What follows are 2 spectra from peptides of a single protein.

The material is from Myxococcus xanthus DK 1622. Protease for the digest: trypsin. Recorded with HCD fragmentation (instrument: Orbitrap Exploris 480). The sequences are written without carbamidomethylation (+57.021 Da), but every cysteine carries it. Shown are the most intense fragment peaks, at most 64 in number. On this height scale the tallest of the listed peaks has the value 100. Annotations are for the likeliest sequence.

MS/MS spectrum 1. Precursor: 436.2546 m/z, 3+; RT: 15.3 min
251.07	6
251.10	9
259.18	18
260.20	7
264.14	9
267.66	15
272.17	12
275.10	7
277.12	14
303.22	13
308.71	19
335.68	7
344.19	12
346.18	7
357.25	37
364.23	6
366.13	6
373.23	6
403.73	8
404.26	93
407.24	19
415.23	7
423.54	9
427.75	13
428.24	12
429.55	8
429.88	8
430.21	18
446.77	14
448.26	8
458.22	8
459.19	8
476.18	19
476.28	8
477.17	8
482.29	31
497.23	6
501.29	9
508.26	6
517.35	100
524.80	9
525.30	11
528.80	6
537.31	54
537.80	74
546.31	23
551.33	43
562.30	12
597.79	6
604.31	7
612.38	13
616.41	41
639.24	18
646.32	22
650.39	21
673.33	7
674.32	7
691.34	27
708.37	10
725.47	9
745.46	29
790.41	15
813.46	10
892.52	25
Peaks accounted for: y4++ 259.18 | internal-FE 277.12 | y2 303.22 | y5++ 308.71 | b3 344.19 | b6++ 346.18 | y6-H2O++ 364.23 | y6++ 373.23 | y3 404.26 | b4 415.23 | y7++ 446.77 | y8++ 482.29 | y4 517.35 | y9-H2O++ 537.31 | y9-NH3++ 537.80 | y9++ 546.31 | b5 562.30 | y5 616.41 | b6-H2O 673.33 | b6-NH3 674.32 | b6 691.34 | y6 745.46 | b7 790.41 | y7 892.52
Rank 1: SKQAFEVLTKR
Confidence: very high, 99%

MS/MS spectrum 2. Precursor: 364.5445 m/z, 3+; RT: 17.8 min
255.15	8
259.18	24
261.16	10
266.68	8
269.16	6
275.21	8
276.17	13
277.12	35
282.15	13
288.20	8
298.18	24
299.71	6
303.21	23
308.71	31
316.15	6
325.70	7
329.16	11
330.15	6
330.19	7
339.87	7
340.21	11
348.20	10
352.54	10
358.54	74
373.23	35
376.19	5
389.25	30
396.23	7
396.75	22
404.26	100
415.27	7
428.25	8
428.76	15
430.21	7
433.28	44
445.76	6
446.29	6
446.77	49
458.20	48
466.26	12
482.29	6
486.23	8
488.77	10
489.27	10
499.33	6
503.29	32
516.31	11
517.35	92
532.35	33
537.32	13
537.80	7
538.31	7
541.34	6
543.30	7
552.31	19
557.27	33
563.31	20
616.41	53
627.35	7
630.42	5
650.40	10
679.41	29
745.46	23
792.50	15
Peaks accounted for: y4++ 259.18 | internal-FE 277.12 | y7+++ 298.18 | y5-H2O++ 299.71 | y2 303.21 | y5++ 308.71 | b3-NH3 330.15 | prec-H2O+++ 358.54 | y6++ 373.23 | internal-FEV 376.19 | y3 404.26 | y7++ 446.77 | b4-H2O 458.20 | y8++ 482.29 | internal-FEVL 489.27 | y4 517.35 | b5-H2O 557.27 | y5 616.41 | y6 745.46
Rank 1: QAFEVLTKR
Confidence: very high, 99%
Likely co-fragmented peptide: GGSVLFVGTKK (3+, m/z 364.88): y2 275.21 | y4 433.28 | y5 532.35 | y6 679.41 | y7 792.50

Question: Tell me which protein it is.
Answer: Large ribosomal subunit protein uL4 (rplD, Q1D774).

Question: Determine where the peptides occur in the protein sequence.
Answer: SKQAFEVLTKR (136-146), QAFEVLTKR (138-146).

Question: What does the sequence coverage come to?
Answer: covered=11; length=207 residues; coverage=5%